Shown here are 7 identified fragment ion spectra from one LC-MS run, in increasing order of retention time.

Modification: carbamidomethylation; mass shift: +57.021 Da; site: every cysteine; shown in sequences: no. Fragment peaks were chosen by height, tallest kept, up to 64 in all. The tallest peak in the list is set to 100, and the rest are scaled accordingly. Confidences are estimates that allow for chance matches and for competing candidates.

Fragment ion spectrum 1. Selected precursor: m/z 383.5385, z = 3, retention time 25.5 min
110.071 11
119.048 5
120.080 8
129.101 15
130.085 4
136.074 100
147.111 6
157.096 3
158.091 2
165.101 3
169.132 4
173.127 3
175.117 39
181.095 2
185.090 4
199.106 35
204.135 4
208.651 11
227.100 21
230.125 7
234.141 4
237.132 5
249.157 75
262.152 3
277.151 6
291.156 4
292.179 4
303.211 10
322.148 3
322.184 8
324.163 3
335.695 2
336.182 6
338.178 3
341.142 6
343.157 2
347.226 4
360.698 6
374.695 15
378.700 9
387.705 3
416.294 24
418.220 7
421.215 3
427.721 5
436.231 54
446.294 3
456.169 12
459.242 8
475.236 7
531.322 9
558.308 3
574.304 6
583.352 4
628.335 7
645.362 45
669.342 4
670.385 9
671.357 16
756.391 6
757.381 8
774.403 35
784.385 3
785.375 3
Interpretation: YLPENDLKR selected as M+1 (0.90)
Protein's organism: Homo sapiens
Neutral mass: 1147.594 Da (M+1 peak)
Residues the ladder does not order: Y1-L2
Ion assignments:
y1	175.117
y2	303.211
y3	416.294
y3++	208.651
y4	531.322
y5	645.362
y6	774.403
y6++	387.705
y7++	436.231
y7+++	291.156
b2	277.151
y1-NH3	158.091
y5-NH3	628.335
y6-H2O	756.391
y6-NH3	757.381
y6-H2O++	378.700
y7-NH3++	427.721
a2	249.157
parent++	574.304
internal-PE-CO	199.106
internal-PE	227.100
internal-PEN	341.142
internal-NDL	343.157
internal-PEND	456.169
imm. Y	136.074

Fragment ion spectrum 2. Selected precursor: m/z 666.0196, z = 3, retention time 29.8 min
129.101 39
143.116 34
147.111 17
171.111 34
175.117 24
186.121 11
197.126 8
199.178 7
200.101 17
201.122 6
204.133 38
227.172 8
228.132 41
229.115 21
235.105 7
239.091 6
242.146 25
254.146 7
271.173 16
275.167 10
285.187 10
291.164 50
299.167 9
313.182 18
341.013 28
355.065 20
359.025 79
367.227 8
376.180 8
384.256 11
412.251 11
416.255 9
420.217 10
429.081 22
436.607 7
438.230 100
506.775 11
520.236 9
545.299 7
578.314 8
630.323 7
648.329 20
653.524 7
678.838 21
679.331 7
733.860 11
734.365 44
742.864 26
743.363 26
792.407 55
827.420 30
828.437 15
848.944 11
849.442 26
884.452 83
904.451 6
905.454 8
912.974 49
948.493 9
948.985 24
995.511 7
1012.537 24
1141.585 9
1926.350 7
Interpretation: VAGALVQNTEKGPNAEQLR selected as M+1 (0.90)
Protein's organism: Homo sapiens
Neutral mass: 1995.037 Da (M+1 peak)
Residues the ladder does not order: N8-T9, P13-A15, Q17-L18
Ion assignments:
y1	175.117
y3	416.255
y4	545.299
y7	827.420
y8	884.452
y9	1012.537
y9++	506.775
y10	1141.585
y12++	678.838
y13++	742.864
y14++	792.407
y15++	848.944
y17++	912.974
y18++	948.493
b2	171.111
b3	228.132
b4	299.167
b5	412.251
y2-NH3	271.173
y9-NH3	995.511
y13-H2O++	733.860
y13-NH3++	734.365
y17-NH3++	904.451
a2	143.116
a5	384.256
internal-KG	186.121
internal-AGA	200.101
internal-QL	242.146
internal-AGAL	313.182
y13++ 13C	743.363
y15++ 13C	849.442

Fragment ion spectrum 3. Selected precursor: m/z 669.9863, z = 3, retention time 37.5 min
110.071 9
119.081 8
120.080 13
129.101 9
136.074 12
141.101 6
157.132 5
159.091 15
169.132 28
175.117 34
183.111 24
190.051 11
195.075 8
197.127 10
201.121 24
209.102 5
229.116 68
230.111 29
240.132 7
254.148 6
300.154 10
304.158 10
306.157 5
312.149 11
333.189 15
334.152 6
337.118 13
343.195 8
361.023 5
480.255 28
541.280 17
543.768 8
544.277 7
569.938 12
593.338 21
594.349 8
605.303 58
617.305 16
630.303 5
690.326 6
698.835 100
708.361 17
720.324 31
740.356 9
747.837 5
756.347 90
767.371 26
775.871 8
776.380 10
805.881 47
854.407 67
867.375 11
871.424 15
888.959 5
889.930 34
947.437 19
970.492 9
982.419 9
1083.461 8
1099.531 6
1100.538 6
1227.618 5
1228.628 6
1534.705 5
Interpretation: LDAPVDYFYRPETQHR selected as M+1 (0.90)
Protein's organism: Homo sapiens
Neutral mass: 2006.937 Da (M+1 peak)
Residues the ladder does not order: Y9-R10, P11-E12, T13-H15
Ion assignments:
y1	175.117
y4	541.280
y6	767.371
y8++	543.768
y9++	617.305
y10++	698.835
y11++	756.347
y12++	805.881
y13++	854.407
y13+++	569.938
y14++	889.930
y15++	947.437
b2	229.116
b3	300.154
y10-NH3++	690.326
y11-NH3++	747.837
a2	201.121
internal-PV-CO	169.132
internal-PV	197.127
internal-TQ	230.111
imm. H	110.071
imm. F	120.080
imm. Y	136.074

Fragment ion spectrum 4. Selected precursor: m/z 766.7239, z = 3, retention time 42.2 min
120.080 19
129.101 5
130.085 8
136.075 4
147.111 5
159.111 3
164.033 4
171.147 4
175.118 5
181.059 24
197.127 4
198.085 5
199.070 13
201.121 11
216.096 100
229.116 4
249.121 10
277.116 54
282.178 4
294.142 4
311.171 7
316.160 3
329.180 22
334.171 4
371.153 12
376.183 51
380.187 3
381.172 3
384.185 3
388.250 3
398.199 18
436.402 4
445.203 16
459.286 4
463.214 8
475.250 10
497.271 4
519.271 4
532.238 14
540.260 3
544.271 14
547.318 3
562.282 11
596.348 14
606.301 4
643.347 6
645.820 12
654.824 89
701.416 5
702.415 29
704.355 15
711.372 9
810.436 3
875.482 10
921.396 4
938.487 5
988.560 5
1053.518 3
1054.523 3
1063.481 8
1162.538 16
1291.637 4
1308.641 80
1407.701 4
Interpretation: SQLSVFEVVPGTDQVDHAAAVK selected as M+1 (0.90)
Protein's organism: Homo sapiens
Neutral mass: 2297.150 Da (M+1 peak)
Residues the ladder does not order: S1-Q2, S4-V8, G11-T12, A20-V21
Ion assignments:
y1	147.111
y3++	159.111
y4	388.250
y5	459.286
y6	596.348
y7	711.372
y8	810.436
y9	938.487
y10	1053.518
y12++	606.301
y13	1308.641
y13++	654.824
y14	1407.701
y14++	704.355
b2	216.096
b3	329.180
y1-H2O	129.101
y1-NH3	130.085
y13-H2O++	645.820
b2-H2O	198.085
b2-NH3	199.070
b3-H2O	311.171
b4-H2O	398.199
b5-H2O	497.271
internal-VP	197.127
internal-LS	201.121
internal-EV	229.116
internal-FE-CO	249.121
internal-FE	277.116
internal-SVF-H2O	316.160
internal-SVF	334.171
internal-PGTD	371.153
internal-VFE	376.183
internal-SVFE	463.214
internal-VFEV	475.250
imm. F	120.080
y10 13C	1054.523

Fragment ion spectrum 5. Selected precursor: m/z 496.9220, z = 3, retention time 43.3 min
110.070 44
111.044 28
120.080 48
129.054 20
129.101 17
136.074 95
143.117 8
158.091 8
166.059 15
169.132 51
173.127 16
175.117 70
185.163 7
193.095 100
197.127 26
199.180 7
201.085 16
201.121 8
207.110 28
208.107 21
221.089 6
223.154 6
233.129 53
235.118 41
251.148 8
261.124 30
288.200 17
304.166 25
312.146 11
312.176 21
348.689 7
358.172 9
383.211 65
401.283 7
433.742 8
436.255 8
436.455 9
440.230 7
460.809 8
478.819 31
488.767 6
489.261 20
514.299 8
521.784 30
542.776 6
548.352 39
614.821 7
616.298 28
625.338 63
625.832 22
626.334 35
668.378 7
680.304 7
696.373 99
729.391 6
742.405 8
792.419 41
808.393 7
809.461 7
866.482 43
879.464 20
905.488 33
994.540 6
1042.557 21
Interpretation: M[Oxidation]LSFQGLAELAHR (0.90)
Precursor error: -7.6 ppm
Neutral mass: 1487.744 Da
Residues the ladder does not order: M1-L2, S3-F4, E9-L10
Ion assignments:
y1	175.117
y2	312.176
y3	383.211
y5	625.338
y6	696.373
y6++	348.689
y7	809.461
y8	866.482
y8++	433.742
y9	994.540
y11++	614.821
b2	261.124
b6	680.304
y1-NH3	158.091
y5-H2O++	304.166
y7-NH3	792.419
y9-H2O++	488.767
y9-NH3++	489.261
b2-CH4SO	197.127
b7-CH4SO	729.391
b10-CH4SO	1042.557
a2	233.129
internal-LS-CO	173.127
internal-AE	201.085
internal-LS	201.121
imm. H	110.070
imm. F	120.080

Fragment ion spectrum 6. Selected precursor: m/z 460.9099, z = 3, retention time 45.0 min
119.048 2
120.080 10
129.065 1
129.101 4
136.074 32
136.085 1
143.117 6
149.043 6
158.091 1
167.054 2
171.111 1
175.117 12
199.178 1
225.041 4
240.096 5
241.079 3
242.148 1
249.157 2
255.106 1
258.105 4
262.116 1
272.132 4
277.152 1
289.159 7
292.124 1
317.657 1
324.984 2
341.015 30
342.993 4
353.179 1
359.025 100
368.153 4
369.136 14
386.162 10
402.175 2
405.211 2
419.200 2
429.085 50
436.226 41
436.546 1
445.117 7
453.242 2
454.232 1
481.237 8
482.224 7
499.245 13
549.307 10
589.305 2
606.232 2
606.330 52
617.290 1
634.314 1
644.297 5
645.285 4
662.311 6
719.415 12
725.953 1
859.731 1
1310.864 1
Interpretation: QEQLYLGLFNR (0.99)
Precursor error: -8.6 ppm
Protein's organism: Homo sapiens
Neutral mass: 1379.708 Da
Residues the ladder does not order: Q1-E2
Ion assignments:
y1	175.117
y2	289.159
y3	436.226
y4	549.307
y5	606.330
y6	719.415
b2	258.105
b3	386.162
b4	499.245
b5	662.311
y1-NH3	158.091
y2-NH3	272.132
y3-NH3	419.200
y5-NH3	589.305
b2-H2O	240.096
b2-NH3	241.079
b3-H2O	368.153
b3-NH3	369.136
b4-H2O	481.237
b4-NH3	482.224
b5-H2O	644.297
b5-NH3	645.285
a5	634.314
internal-LG-CO	143.117
internal-LG	171.111
internal-QL	242.148
internal-LY-CO	249.157
internal-FN	262.116
internal-LY	277.152
internal-QLY	405.211
imm. F	120.080
imm. Y	136.074

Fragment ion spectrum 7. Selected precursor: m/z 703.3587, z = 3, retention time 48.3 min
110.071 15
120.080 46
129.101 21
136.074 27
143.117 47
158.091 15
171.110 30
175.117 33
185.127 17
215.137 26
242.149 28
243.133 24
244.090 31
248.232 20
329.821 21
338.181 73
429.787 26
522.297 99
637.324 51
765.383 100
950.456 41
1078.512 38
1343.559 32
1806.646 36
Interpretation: AVFDQIIELQNAQDAIYR selected as M+1 (0.90)
Protein's organism: Homo sapiens
Neutral mass: 2107.054 Da (M+1 peak)
Residues the ladder does not order: A1-V2, F3-L9, N11-A12, A15-I16
Ion assignments:
y1	175.117
y2	338.181
y4	522.297
y5	637.324
y6	765.383
y8	950.456
y9	1078.512
b2	171.110
y1-NH3	158.091
a2	143.117
internal-AI	185.127
internal-IE-CO	215.137
internal-QI	242.149
internal-IE	243.133
internal-DQ	244.090
imm. F	120.080
imm. Y	136.074

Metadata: The sample was sourced from Homo sapiens. The sample was digested using trypsin. The data were collected using HCD fragmentation.